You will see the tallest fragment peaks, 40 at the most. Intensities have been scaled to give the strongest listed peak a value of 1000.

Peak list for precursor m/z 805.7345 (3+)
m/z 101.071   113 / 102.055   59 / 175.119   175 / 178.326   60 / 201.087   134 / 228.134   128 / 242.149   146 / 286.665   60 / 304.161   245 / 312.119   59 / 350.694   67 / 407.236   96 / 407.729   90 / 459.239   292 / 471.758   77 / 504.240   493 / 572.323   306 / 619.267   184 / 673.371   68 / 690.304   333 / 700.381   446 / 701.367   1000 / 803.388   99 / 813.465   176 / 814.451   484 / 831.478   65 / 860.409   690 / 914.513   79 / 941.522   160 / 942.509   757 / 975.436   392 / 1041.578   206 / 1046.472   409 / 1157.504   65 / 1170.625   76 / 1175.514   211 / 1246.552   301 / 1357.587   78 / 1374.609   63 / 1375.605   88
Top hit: [TMT6plex]-NDLQLQ[Deamidated]VQAEADGLADAEER (leaning, 80%) or [TMT6plex]-NDLQ[Deamidated]LQVQAEADGLADAEER (doubtful, 15%)
These differ only in where the modification sits.
Protein: Myosin-4 (Myh4, Q5SX39)
Ions assigned (top candidate): [(175.119, "y1"), (304.161, "y2"), (504.240, "y4"), (619.267, "y5"), (690.304, "y6"), (803.388, "y7"), (860.409, "y8"), (975.436, "y9"), (1046.472, "y10"), (1175.514, "y11"), (1246.552, "y12"), (1374.609, "y13"), (459.239, "b2"), (572.323, "b3"), (700.381, "b4"), (813.465, "b5"), (942.509, "b6"), (1041.578, "b7"), (1157.504, "y11-H2O"), (1357.587, "y13-NH3"), (914.513, "a6"), (201.087, "internal AE"), (228.134, "internal VQ"), (242.149, "internal LQ"), (101.071, "imm. Q"), (102.055, "imm. E"), (1375.605, "y13 isotope")]

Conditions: Biological source: Mus musculus. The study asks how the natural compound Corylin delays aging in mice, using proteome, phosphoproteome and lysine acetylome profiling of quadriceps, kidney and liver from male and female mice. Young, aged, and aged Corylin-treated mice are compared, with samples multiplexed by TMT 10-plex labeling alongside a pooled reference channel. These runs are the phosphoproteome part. The sample: strain: C57BL/6J; material: quadriceps muscle; extract: TiO2 phosphopeptide enrichment (acetyl-lysine flow-through); sex: female; mixed groups: young, aged, aged + Corylin, pooled reference. The protease here was trypsin. The instrument was Orbitrap Fusion Lumos.